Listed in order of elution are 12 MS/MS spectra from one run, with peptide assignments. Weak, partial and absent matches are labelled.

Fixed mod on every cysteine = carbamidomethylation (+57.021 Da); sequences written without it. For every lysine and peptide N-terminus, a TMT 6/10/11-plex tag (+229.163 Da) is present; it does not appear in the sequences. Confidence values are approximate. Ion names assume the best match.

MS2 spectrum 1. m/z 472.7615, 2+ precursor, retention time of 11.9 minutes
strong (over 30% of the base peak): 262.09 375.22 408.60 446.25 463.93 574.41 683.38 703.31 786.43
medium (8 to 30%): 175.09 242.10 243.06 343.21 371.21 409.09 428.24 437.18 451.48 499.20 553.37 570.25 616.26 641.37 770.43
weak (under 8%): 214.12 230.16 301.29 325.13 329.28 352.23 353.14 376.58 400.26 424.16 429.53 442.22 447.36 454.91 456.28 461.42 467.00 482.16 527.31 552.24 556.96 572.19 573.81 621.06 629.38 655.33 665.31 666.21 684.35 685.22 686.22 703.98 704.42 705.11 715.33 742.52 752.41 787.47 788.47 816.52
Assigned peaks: no assignments
Peptide: unidentified

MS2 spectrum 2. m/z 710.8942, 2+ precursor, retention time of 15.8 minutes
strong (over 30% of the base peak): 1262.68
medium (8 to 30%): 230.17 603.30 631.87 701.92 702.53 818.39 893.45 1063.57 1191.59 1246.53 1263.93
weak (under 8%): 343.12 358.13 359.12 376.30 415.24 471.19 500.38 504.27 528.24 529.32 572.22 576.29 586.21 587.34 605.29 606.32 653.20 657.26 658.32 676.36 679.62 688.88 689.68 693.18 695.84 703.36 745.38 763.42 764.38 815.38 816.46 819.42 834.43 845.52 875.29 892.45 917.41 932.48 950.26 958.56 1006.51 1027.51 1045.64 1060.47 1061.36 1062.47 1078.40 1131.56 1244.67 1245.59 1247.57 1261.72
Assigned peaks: 376.30: y1 +K, 576.29: y3 +AE, 893.45: y6 +DSD, 1006.51: y7 +L, 1063.57: y8 +G, 415.24: b2 +QG, 528.24: b3 +L, 845.52: b6 +DSD, 1027.51: b8-H2O, 500.38: a3, 701.92: precursor-H2O^2+
Peptide: QGLDSDAEK 0.55

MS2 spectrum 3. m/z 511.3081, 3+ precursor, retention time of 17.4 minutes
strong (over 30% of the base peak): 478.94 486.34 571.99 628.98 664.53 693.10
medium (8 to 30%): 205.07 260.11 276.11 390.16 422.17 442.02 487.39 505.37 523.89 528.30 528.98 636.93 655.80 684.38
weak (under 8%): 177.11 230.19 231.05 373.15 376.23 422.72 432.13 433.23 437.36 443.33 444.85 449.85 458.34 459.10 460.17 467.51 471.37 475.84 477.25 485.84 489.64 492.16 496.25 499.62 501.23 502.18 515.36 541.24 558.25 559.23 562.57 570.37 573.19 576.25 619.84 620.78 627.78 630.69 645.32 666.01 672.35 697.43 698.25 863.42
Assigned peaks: no assignments
Peptide: unassigned

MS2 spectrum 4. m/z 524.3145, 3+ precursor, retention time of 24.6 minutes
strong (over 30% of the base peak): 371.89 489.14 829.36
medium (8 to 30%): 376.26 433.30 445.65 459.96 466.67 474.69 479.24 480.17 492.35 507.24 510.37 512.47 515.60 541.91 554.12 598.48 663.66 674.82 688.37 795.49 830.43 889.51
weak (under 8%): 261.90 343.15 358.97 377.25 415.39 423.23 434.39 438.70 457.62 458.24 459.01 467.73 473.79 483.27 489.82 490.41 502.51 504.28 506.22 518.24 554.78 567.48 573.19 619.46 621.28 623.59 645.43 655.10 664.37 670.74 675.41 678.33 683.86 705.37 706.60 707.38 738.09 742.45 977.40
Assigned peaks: no assignments
Peptide: unknown

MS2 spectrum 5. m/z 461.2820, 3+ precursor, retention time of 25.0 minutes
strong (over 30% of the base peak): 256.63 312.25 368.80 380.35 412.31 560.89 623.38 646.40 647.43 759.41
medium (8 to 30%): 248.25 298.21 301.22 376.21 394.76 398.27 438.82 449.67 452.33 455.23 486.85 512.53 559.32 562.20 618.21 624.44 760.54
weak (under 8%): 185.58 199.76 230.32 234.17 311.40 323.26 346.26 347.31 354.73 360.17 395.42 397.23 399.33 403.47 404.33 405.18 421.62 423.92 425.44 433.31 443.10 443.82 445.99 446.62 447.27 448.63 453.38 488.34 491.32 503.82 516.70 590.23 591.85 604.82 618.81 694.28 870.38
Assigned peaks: no assignments
Peptide: unidentified

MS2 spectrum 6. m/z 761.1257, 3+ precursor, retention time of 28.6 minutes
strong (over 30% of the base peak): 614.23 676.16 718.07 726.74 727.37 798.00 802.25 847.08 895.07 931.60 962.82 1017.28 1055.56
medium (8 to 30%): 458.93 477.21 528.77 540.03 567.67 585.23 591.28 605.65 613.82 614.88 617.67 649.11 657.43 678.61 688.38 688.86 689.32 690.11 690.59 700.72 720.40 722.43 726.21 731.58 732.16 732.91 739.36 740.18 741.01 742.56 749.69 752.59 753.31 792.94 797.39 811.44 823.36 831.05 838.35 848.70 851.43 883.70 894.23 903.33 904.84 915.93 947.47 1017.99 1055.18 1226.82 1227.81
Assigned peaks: no assignments
Peptide: not identified

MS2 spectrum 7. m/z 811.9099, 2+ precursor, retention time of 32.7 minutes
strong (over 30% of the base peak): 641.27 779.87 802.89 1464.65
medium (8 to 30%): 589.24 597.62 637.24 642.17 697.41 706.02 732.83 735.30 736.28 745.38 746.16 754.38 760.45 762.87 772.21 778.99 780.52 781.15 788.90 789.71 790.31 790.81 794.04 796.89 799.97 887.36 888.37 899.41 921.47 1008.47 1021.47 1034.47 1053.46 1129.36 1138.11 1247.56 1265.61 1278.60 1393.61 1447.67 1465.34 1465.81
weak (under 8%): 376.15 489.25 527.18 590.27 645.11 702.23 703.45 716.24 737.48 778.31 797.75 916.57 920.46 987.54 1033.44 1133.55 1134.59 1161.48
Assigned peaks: no assignments
Peptide: none found

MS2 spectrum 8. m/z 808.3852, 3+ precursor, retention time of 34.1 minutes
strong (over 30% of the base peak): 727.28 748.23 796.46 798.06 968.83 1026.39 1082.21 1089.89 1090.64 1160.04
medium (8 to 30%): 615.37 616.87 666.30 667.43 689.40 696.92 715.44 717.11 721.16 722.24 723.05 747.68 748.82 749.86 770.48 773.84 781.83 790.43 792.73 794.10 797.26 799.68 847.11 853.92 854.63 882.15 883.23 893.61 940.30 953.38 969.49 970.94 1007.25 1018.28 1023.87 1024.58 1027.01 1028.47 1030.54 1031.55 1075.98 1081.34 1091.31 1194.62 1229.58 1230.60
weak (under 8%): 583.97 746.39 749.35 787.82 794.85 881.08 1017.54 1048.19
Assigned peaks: no assignments
Peptide: no confident match

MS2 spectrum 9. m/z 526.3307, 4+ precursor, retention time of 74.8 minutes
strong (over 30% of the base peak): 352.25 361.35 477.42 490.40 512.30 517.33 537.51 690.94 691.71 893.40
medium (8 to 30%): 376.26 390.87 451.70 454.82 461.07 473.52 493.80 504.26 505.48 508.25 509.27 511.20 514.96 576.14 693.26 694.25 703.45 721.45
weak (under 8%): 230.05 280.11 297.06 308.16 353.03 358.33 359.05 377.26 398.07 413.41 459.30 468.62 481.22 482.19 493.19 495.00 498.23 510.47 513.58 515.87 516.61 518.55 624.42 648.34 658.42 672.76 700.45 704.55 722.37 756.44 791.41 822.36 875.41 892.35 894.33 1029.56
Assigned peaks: no assignments
Peptide: not identified

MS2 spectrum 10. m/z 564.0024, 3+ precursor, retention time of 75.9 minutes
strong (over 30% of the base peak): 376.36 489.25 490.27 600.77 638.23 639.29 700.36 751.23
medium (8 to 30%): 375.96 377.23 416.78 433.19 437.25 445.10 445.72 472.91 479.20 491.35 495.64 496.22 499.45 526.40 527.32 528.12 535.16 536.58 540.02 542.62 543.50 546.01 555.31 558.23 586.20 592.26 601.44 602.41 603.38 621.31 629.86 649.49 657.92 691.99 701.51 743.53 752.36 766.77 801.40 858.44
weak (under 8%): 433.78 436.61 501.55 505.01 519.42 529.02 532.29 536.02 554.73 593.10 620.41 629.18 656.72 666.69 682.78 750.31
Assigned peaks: 376.36: y1 +K, 433.19: y2 +G, 490.27: y3 +G, 621.31: y4 +M, 416.78: y6^2+ +PN, 445.10: y7^2+ +G, 495.64: y8^2+ +T, 700.36: b4, 801.40: b5 +T, 858.44: b6 +G, 535.16: b8^2+ +PN, 600.77: b9^2+ +M, 629.18: b10^2+ +G, 657.92: b11^2+ +G, 620.41: b10-H2O^2+, 558.23: precursor-H2O^3+, 377.23: y1 M+1, 491.35: y3 M+1, 701.51: b4 M+1
Peptide: MLIITGPNMGGK 0.90
Modifications: only the fixed ones
Stretches of unproven order: M1-I4, P7-N8

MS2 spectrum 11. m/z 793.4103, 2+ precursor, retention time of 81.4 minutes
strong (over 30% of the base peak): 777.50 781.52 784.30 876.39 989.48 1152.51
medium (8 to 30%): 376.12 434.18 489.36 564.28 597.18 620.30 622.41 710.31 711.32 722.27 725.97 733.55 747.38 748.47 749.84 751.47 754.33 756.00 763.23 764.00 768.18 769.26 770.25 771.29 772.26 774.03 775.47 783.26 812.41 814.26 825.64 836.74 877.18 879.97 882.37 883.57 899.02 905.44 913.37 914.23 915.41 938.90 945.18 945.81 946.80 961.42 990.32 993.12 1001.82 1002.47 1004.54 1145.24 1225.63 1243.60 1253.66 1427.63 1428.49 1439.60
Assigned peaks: no assignments
Peptide: no confident match

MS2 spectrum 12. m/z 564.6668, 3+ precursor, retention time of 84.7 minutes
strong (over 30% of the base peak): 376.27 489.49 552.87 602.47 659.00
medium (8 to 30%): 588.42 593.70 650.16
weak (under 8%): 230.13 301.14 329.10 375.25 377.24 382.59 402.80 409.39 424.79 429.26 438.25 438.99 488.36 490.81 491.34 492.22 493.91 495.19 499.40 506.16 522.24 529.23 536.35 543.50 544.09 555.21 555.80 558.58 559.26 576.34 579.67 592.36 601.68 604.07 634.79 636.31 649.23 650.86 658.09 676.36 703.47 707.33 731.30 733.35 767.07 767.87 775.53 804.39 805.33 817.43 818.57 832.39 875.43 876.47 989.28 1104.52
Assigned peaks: 376.27: y1 +K, 489.49: y2 +L, 588.42: y3 +V, 703.47: b4, 1104.52: b7 +RNM, 552.87: b7^2+, 602.47: b8^2+ +V, 659.00: b9^2+ +L, 555.21: b3-NH3, 650.16: b9-H2O^2+, 593.70: b8-H2O^2+ or b8-NH3^2+, 377.24: y1 M+1
Peptide: IDNMRNMVLK 0.45

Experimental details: The analysed material came from Escherichia coli. Sample conditions: strain: DH5-alpha; material: cell lysate digest; medium: LB broth. Digestion of the proteins employed trypsin. Mass spectrometer Orbitrap Fusion, fragmentation CID. Fragment tolerance: 0.5 m/z.